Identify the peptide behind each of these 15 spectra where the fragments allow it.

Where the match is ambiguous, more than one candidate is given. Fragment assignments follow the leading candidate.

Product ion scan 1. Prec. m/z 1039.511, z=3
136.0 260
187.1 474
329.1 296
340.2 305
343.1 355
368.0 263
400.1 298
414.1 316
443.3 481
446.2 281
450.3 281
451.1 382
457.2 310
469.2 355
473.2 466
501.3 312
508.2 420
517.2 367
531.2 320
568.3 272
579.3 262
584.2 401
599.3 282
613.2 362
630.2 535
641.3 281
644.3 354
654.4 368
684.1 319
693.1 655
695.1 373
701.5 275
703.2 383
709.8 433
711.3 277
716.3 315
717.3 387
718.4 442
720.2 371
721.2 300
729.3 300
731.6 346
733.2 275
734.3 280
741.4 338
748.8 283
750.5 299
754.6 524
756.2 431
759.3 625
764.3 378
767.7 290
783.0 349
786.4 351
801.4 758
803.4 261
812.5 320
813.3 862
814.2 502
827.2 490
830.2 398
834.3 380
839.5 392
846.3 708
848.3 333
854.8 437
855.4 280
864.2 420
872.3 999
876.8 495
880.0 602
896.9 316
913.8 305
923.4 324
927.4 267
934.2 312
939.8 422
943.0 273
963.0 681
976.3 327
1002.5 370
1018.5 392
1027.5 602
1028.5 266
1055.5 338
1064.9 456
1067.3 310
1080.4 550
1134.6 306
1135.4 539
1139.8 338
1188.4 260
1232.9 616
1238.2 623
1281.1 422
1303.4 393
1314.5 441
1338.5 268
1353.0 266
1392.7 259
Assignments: 469.2 = y4 | 654.4 = y6 +AN | 801.4 = y7 +F | 880.0 = y15^2 | 501.3 = b5 | 187.1 = a2
Sequence: LTTQGFSPQNQGVWIQSNDTLFANHQGK - 0.70 / anything else - 0.30
Observed mass: 3115.511 Da

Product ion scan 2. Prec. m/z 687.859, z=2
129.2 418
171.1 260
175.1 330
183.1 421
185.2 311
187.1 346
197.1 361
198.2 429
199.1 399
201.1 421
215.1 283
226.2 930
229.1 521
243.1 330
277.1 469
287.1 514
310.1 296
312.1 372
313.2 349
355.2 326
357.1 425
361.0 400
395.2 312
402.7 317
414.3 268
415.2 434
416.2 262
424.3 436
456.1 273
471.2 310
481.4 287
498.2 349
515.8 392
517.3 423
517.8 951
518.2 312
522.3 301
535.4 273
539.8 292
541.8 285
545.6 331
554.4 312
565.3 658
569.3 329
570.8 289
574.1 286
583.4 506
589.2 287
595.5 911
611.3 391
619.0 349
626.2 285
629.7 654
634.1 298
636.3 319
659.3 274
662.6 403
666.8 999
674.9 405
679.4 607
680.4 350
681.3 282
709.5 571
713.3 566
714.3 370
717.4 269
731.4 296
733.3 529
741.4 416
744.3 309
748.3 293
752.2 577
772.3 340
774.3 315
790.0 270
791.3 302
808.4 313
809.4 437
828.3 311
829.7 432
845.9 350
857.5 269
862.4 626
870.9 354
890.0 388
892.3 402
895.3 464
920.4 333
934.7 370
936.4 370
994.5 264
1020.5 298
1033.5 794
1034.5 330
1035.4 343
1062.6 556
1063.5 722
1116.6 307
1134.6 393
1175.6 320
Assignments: nothing assigned
Sequence: no confident match
Observed mass: 1373.703 Da

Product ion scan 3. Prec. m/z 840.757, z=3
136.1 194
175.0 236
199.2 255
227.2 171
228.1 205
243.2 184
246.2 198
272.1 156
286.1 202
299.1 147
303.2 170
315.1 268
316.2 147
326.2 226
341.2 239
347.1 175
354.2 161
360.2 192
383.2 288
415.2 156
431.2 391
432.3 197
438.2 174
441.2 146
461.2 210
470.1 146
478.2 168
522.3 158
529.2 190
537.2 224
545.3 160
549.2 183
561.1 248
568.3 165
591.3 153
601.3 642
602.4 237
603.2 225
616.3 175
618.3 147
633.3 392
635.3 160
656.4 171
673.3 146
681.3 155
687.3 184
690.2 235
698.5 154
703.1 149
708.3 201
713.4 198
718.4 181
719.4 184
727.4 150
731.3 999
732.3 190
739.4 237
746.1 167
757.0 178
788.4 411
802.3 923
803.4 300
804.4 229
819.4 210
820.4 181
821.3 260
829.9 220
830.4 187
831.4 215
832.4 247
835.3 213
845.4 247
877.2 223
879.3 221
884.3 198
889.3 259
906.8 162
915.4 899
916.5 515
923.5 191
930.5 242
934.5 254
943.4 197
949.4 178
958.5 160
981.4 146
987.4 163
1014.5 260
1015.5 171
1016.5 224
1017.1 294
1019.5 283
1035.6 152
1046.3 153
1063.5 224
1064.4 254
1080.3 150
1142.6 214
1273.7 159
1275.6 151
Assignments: nothing assigned
Sequence: none found
Observed mass: 2519.249 Da

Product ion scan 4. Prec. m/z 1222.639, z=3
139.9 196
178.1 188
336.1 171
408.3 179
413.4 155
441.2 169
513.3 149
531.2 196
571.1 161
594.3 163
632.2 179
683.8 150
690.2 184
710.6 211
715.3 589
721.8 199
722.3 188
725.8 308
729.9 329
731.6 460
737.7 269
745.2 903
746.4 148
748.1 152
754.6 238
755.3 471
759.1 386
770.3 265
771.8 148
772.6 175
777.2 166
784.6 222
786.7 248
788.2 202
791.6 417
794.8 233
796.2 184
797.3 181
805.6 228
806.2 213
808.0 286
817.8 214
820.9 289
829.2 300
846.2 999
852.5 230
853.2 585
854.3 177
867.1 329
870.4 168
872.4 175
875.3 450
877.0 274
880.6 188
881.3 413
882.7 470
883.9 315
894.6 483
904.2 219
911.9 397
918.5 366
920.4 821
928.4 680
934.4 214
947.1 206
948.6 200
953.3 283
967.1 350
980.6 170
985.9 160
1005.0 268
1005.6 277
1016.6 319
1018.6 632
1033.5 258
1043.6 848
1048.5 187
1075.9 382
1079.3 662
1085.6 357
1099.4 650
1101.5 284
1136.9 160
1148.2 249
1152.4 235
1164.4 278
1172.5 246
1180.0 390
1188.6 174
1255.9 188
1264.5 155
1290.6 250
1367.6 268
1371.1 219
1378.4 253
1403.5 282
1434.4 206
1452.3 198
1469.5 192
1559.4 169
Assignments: nothing assigned
Sequence: unassigned
Observed mass: 3664.895 Da

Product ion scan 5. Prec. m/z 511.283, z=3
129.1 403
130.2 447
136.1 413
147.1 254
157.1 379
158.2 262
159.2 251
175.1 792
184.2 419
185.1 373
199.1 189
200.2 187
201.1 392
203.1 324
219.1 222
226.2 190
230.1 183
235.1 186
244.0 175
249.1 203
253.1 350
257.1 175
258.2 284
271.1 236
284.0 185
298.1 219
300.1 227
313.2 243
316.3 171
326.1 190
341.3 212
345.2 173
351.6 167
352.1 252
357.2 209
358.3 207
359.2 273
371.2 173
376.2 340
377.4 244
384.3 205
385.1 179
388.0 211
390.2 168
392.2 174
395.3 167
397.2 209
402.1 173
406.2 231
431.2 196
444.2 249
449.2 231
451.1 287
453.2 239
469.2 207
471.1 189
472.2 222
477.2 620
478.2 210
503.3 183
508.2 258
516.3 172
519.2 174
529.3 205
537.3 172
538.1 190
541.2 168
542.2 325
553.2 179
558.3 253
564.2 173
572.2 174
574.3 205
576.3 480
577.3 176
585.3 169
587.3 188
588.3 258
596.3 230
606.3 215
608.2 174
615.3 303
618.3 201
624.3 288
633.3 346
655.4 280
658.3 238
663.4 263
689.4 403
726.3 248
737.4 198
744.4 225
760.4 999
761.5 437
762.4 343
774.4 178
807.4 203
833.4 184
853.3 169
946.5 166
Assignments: nothing assigned
Sequence: no peptide assigned
Observed mass: 1530.827 Da

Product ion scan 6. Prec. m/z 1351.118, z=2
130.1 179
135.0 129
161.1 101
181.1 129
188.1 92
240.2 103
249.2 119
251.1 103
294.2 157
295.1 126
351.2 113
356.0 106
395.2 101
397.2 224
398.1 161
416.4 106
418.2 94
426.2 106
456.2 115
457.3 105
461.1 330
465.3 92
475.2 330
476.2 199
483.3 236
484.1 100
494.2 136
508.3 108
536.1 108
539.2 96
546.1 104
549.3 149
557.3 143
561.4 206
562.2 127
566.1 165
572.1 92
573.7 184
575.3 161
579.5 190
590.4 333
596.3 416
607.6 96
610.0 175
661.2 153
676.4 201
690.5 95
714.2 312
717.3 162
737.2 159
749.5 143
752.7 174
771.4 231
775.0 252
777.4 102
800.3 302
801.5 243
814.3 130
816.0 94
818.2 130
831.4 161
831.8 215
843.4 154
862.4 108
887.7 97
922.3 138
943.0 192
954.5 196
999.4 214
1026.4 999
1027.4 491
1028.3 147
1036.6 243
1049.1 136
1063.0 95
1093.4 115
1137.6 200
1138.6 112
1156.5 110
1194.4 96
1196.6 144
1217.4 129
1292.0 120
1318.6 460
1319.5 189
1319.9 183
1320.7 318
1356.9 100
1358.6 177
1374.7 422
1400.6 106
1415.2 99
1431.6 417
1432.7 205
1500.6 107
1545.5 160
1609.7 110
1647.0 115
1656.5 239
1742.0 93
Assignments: nothing assigned
Sequence: unidentified
Observed mass: 2700.221 Da

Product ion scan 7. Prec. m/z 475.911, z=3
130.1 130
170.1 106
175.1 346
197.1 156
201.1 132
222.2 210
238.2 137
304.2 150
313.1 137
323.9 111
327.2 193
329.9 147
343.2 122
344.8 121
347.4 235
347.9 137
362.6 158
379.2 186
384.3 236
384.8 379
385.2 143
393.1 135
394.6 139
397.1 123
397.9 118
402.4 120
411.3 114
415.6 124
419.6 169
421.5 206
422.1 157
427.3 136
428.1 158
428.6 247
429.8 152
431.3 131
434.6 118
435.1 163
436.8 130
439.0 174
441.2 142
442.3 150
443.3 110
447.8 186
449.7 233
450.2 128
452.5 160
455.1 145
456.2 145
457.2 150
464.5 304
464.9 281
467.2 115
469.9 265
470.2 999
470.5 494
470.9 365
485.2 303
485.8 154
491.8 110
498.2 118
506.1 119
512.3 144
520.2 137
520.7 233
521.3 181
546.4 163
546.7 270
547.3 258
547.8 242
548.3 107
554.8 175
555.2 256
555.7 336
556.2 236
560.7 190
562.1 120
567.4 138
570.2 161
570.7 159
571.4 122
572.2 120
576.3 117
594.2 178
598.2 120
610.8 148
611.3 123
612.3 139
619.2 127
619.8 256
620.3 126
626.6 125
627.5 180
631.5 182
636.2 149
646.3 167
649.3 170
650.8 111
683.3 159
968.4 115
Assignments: nothing assigned
Sequence: none found
Observed mass: 1424.711 Da

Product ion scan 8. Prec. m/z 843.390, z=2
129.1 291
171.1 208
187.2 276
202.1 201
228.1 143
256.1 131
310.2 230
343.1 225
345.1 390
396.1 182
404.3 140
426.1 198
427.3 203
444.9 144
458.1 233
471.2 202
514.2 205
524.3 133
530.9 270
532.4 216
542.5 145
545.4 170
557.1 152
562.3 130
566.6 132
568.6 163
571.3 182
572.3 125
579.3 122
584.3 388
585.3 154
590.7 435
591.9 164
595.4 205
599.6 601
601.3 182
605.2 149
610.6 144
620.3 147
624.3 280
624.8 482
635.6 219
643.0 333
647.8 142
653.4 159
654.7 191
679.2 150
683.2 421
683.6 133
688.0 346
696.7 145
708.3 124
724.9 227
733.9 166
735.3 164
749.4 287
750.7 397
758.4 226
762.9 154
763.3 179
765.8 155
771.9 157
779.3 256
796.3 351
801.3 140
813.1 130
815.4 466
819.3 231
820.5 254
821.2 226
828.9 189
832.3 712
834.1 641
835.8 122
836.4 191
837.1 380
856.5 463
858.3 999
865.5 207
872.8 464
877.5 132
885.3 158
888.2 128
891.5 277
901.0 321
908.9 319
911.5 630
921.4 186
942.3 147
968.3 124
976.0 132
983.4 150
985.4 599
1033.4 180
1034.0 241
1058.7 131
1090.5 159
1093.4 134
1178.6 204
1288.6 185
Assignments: nothing assigned
Sequence: not identified
Observed mass: 1684.765 Da

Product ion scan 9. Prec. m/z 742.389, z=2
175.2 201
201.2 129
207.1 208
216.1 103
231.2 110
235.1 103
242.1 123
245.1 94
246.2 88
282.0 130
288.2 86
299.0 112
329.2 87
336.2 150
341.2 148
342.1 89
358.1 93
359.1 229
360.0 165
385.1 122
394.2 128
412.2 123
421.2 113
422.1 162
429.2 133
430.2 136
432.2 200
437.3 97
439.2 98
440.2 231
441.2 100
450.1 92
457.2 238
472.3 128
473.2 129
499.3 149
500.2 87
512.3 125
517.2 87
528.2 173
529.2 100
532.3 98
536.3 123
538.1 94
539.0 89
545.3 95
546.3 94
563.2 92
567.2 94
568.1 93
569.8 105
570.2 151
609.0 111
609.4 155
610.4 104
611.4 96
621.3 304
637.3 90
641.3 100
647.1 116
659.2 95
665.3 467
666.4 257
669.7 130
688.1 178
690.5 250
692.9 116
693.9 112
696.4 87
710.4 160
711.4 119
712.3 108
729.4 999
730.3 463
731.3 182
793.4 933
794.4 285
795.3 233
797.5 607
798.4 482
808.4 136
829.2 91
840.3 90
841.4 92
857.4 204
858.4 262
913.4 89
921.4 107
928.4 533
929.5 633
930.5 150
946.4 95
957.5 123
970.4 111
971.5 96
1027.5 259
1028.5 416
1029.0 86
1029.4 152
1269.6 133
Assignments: nothing assigned
Sequence: not identified
Observed mass: 1482.763 Da

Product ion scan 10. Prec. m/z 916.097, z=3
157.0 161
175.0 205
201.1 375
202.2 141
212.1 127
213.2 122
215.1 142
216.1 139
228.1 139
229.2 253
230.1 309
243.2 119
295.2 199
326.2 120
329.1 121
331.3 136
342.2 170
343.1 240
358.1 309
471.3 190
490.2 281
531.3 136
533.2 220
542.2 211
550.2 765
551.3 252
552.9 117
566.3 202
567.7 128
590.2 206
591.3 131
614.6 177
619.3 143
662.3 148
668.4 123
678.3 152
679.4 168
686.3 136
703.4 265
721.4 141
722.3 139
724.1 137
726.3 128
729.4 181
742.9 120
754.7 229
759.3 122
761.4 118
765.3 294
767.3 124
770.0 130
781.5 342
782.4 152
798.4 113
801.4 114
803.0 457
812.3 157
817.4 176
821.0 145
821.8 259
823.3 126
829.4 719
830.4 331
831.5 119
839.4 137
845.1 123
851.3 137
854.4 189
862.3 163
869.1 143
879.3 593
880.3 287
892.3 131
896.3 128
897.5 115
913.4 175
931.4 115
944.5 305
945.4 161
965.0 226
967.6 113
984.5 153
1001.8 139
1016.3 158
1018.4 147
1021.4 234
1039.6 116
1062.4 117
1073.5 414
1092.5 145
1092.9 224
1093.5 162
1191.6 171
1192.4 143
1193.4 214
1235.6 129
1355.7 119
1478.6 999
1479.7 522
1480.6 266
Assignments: nothing assigned
Sequence: none found
Observed mass: 2745.269 Da

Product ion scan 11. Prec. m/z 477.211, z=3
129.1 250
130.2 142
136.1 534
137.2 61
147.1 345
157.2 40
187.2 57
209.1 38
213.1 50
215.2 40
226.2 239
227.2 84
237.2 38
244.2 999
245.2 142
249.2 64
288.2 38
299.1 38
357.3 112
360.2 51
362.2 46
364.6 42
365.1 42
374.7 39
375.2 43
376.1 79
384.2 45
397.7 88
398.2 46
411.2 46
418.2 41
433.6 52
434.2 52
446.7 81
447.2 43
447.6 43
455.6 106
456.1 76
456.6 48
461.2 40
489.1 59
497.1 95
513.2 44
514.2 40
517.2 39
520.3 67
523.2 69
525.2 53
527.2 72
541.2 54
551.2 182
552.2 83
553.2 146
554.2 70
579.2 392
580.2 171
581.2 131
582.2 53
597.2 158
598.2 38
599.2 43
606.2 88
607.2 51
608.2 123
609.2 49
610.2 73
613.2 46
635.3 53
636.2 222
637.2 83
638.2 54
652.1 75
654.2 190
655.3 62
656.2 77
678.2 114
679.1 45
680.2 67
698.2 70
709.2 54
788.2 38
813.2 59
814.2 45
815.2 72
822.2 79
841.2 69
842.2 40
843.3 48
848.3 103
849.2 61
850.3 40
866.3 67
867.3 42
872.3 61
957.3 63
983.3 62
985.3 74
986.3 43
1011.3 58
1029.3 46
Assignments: nothing assigned
Sequence: unidentified
Observed mass: 1428.611 Da

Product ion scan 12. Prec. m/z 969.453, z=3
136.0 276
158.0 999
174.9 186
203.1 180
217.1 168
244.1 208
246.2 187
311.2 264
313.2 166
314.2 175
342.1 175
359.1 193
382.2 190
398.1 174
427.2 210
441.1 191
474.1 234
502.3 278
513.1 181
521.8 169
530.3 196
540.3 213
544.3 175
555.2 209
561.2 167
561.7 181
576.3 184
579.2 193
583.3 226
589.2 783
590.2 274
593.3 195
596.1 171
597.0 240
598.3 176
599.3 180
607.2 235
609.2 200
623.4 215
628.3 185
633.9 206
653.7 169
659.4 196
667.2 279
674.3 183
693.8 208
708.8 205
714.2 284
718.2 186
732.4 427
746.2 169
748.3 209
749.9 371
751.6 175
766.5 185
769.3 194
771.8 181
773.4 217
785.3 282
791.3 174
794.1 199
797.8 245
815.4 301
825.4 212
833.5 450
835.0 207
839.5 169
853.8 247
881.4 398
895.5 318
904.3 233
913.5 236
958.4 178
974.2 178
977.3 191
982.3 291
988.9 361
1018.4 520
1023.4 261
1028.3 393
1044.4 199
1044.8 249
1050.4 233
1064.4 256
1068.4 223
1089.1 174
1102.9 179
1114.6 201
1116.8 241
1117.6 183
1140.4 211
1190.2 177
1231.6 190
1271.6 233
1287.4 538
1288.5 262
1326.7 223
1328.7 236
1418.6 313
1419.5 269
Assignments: nothing assigned
Sequence: unidentified
Observed mass: 2905.337 Da

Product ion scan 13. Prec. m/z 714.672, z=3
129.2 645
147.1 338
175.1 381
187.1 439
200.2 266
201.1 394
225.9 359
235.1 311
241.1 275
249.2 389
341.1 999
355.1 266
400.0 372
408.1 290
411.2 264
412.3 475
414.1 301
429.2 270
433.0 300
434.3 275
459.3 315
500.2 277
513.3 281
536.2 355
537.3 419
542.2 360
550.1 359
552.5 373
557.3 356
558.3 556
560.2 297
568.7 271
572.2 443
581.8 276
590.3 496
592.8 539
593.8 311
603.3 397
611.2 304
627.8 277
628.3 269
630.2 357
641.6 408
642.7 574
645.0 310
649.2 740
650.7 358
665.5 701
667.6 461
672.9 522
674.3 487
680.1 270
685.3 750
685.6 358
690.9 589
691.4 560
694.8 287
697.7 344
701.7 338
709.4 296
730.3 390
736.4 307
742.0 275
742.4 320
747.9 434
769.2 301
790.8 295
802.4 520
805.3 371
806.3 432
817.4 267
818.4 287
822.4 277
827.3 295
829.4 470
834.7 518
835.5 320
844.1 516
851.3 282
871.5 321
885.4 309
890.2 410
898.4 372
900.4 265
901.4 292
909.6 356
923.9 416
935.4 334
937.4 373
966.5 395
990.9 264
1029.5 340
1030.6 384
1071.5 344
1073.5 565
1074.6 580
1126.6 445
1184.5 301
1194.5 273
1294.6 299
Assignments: nothing assigned
Sequence: unknown
Observed mass: 2140.994 Da

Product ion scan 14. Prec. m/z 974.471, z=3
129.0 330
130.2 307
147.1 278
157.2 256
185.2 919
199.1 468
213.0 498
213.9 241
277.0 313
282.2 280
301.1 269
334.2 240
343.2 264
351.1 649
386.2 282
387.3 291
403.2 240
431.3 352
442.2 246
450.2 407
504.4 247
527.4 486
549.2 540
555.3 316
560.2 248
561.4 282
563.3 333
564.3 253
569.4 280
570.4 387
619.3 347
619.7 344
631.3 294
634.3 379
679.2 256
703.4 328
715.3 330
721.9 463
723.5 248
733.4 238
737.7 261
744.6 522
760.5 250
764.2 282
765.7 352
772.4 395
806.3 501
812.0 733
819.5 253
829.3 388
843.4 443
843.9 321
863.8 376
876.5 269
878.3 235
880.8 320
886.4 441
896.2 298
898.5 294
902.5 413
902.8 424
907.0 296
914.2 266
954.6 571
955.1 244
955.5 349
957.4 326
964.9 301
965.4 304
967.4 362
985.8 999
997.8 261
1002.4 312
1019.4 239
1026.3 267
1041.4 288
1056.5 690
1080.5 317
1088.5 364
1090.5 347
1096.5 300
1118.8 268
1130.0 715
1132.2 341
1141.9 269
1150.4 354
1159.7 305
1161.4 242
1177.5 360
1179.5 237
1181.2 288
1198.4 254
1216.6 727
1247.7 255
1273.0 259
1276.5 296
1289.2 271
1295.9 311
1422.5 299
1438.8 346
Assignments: nothing assigned
Sequence: unidentified
Observed mass: 2920.391 Da

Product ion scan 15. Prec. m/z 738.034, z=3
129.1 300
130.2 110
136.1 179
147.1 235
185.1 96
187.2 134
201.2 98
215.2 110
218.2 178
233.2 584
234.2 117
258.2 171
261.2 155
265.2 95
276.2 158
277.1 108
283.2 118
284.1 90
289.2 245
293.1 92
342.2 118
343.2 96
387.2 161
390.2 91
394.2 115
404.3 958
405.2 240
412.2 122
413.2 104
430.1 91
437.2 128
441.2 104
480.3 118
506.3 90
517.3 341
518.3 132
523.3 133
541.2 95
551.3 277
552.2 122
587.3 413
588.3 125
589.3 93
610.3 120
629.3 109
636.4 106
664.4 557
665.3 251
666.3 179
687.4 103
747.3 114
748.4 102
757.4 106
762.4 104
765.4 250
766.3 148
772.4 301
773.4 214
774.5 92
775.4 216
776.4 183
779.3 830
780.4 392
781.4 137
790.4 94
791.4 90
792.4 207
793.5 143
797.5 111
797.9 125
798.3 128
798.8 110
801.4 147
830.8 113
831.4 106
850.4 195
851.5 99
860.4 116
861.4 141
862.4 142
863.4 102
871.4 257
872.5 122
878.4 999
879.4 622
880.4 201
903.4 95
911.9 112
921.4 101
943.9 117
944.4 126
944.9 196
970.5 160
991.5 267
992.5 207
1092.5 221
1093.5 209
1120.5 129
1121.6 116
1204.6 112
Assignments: 147.1 = y1 +K | 218.2 = y2 +A | 289.2 = y3 +A | 791.4 = y7 | 437.2 = b4 | 551.3 = b5 +N | 276.2 = b5^2 | 664.4 = b6 +I | 779.3 = b7 +D | 390.2 = b7^2 | 878.4 = b8 +V | 991.5 = b9 +L | 129.1 = y1-H2O | 903.4 = y8-NH3 | 762.4 = b7-NH3 | 860.4 = b8-H2O | 861.4 = b8-NH3 | 523.3 = a5 | 636.4 = a6 | 850.4 = a8 | 552.2 = b5 isotope | 665.3 = b6 isotope | 780.4 = b7 isotope | 879.4 = b8 isotope | 992.5 = b9 isotope
Sequence: LGEHNIDVLEGNEQFINAAK picked at isotope +1 - 0.90
Observed mass: 2211.080 Da (M+1 peak)
Order not shown by the fragments: L1-H4, E10-E13, Q14-N17

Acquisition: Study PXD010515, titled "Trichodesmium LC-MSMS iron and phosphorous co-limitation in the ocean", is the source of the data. Sample from Trichodesmium erythraeum IMS101. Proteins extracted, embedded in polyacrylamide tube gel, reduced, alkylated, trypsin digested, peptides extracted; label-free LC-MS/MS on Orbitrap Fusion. Sample conditions: strain: IMS101. Protease for the digest: trypsin. Measured on Orbitrap Fusion. Low-resolution MS/MS; allow 0.5 m/z on fragment masses.